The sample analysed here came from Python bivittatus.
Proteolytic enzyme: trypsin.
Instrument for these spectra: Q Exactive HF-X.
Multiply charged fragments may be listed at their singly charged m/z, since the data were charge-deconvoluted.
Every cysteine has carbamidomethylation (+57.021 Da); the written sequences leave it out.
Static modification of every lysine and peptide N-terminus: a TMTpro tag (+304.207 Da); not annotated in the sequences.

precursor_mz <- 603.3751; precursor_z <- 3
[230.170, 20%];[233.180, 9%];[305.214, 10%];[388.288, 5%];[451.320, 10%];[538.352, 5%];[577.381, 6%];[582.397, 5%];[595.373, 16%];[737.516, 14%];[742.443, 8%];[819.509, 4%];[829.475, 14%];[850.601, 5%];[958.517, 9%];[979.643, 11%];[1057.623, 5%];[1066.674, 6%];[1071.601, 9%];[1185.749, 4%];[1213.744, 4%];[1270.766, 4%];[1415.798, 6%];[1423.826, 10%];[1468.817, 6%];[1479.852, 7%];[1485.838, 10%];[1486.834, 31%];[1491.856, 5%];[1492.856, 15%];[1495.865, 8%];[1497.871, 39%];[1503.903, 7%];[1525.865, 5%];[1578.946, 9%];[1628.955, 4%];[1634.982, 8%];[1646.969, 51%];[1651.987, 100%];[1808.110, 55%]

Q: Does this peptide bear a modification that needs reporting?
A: Negative.

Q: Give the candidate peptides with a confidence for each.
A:
1. KIESFGSK | 99%

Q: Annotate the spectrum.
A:
451.320  y1
538.352  y2
595.373  y3
742.443  y4
829.475  y5
958.517  y6
1071.601  y7
737.516  b1
850.601  b2
979.643  b3
1066.674  b4
1213.744  b5
1270.766  b6
1185.749  a5
1808.110  parent
305.214  whole tag

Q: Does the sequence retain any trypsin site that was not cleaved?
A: 1 skipped, after K1.

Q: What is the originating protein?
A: Peptidyl-prolyl cis-trans isomerase (PPIA, A0A9F2QTF1), residues 141 to 148.